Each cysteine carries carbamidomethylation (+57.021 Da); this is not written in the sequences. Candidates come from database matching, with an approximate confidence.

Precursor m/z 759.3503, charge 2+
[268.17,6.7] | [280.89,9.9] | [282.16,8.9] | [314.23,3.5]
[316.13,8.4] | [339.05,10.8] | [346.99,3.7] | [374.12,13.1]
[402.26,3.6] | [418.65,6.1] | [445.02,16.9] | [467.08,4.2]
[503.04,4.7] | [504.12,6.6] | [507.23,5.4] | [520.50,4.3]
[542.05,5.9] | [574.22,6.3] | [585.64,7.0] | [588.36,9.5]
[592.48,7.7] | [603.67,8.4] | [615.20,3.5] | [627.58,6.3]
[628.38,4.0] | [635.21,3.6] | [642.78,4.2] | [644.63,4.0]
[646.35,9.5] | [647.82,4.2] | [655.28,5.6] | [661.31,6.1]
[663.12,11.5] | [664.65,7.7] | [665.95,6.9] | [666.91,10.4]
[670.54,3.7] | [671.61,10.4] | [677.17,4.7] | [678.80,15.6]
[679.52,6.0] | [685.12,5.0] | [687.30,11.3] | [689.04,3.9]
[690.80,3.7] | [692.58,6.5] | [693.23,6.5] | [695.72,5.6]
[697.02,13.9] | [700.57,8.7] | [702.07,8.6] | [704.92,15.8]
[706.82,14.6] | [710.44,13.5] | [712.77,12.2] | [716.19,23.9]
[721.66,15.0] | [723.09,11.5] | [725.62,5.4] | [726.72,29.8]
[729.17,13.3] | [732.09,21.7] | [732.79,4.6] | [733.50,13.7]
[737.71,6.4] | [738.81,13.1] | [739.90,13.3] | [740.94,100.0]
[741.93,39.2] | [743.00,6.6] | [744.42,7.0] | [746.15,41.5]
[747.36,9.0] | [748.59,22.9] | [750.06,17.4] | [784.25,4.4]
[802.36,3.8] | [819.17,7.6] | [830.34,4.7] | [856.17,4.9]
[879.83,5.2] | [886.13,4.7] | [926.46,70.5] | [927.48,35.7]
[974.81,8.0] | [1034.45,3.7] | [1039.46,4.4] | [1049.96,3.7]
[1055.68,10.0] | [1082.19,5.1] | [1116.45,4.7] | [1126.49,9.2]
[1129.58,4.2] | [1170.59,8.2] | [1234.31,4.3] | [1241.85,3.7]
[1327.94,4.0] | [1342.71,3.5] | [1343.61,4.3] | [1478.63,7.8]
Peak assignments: b_3-H2O = 374.12, y_3 = 402.26, b_4-H2O = 445.02, b_5-H2O = 574.22, y_5 = 588.36, y_6 = 716.19, b_7-H2O = 784.25, b_7 = 802.36, y_8 = 926.46, y_8 iso1 = 927.48, y_9 = 1055.68, b_10 = 1116.45, y_10 = 1126.49, b_12 = 1343.61
Leading candidate: EM(ox)DAEPIQGENIR
Posterior probability: 0.99
Next best: none found
Modified residues: oxidation on M2; Formula: C61H100N18O25S; Calculated monoisotopic mass: 1516.6828 Da; Bonds covered: 7 of 12; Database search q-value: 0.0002; Residues the ladder does not order: E1-D3, P6-I7, G9-E10, N11-I12

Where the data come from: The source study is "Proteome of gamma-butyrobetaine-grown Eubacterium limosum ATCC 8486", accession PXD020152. Origin (species): Eubacterium limosum. The sample: strain: ATCC 8486; genome: CP019962.1; material: cells; treatment: gamma-butyrobetaine as growth substrate; dose: 50 mM; medium: defined anaerobic low salt medium. Proteins were subjected to digestion with trypsin. Which instrument? Orbitrap Fusion. Fragment m/z values are accurate only to about 0.5.